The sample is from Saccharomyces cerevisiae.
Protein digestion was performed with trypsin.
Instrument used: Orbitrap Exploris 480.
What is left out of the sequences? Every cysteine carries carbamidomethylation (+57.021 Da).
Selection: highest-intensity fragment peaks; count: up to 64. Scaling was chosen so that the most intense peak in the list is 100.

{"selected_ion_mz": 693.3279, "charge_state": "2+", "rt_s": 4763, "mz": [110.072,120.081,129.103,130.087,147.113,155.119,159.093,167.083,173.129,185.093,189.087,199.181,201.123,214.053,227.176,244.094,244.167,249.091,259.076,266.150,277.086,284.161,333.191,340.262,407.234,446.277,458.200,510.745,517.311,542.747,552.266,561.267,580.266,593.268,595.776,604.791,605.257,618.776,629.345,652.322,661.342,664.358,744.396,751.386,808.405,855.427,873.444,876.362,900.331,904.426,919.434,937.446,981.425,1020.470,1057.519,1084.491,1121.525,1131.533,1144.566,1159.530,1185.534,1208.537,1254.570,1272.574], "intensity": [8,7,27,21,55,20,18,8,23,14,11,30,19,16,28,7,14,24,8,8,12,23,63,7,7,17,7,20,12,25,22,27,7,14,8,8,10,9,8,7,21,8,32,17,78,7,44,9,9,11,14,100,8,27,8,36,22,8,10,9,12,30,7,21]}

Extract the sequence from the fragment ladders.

The neutral mass is 1384.641 Da for the 2+ precursor at m/z 693.3279.

Start at 19.018 (water plus a proton) and follow the y series from the C-terminus:
y1 147.113: +128.095 = K
y2 333.191: +186.078 = W
y3 446.277: +113.086 = L/I
y4 517.311: +71.034 = A
y5 664.358: +147.047 = M(+15.99)
y6 751.386: +87.028 = S
y7 808.405: +57.019 = G
y8 937.446: +129.041 = E
y9 1084.491: +147.045 = M(+15.99)
y10 1185.534: +101.043 = T
y11 1272.574: +87.040 = S
Gap between the last y ion and the whole peptide (MH+): 113.07 = L/I

Peptide match ISTM(ox)EGSM(ox)ALWK; calc. mass 1384.637 Da. Note that the steps do not separate L from I.

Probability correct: 0.99
Fragment assignments: y1-H2O at 129.103; y1-NH3 at 130.087; y1 at 147.113; Imm-W at 159.093; a2 at 173.129; internal ST at 189.087; b2 at 201.123; internal TM(ox) at 249.091; internal M(ox)E-H2O at 259.076; internal M(ox)E at 277.086; b3-H2O at 284.161; y2 at 333.191; y3 at 446.277; y9-CH4SO++ at 510.745; y4 at 517.311; y9++ at 542.747; y10-CH4SO++ at 561.267; y10++ at 593.268; y5 at 664.358; y6 at 751.386; y7 at 808.405; y8-CH4SO at 873.444; y8-H2O at 919.434; y8 at 937.446; y9 at 1084.491; y10 at 1185.534; y11-H2O at 1254.570; y11 at 1272.574